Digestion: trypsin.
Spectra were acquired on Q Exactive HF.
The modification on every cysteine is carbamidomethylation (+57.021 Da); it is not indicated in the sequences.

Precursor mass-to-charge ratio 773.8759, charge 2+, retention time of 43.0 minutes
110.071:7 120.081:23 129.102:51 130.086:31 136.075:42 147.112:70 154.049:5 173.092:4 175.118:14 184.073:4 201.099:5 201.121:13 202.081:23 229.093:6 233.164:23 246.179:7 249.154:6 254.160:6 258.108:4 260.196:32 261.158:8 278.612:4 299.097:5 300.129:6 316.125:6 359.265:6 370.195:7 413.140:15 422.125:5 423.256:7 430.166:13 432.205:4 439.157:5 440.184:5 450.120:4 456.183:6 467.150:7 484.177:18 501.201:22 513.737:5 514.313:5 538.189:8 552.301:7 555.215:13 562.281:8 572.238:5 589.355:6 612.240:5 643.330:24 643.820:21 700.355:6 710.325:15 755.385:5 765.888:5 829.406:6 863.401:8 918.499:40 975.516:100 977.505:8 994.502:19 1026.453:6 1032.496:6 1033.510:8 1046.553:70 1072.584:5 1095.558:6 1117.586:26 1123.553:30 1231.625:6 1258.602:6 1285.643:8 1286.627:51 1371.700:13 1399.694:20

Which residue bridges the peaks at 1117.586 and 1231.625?
With a residue mass of 114.043, asparagine (N) matches the gap of 114.039.

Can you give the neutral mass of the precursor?
Subtract 1.00728 from the m/z and multiply the result by 2: 1545.737 Da.

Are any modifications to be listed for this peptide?
No, none to report.

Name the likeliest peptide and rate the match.
NSNNAAGPTMTEIVK
How sure: high, 90%

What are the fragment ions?
147.112 (y1), 246.179 (y2), 359.265 (y3), 589.355 (y5), 918.499 (y8), 975.516 (y9), 1046.553 (y10), 1117.586 (y11), 1231.625 (y12), 202.081 (b2), 316.125 (b3), 430.166 (b4), 501.201 (b5), 572.238 (b6), 129.102 (y1-H2O), 130.086 (y1-NH3), 184.073 (b2-H2O), 299.097 (b3-NH3), 413.140 (b4-NH3), 484.177 (b5-NH3), 555.215 (b6-NH3), 612.240 (b7-NH3), 201.099 (int(NN-CO)), 229.093 (int(NN)), 300.129 (int(NNA))
Probable co-eluting peptide: FLPRPGPNDEYIK, charge 2, m/z 773.41; its peaks: 260.196 (y2), 261.158 (b2), 423.256 (y3), 514.313 (b4), 552.301 (y4), 994.502 (b9), 1032.496 (y9), 1123.553 (b10), 1285.643 (y11), 1399.694 (b12)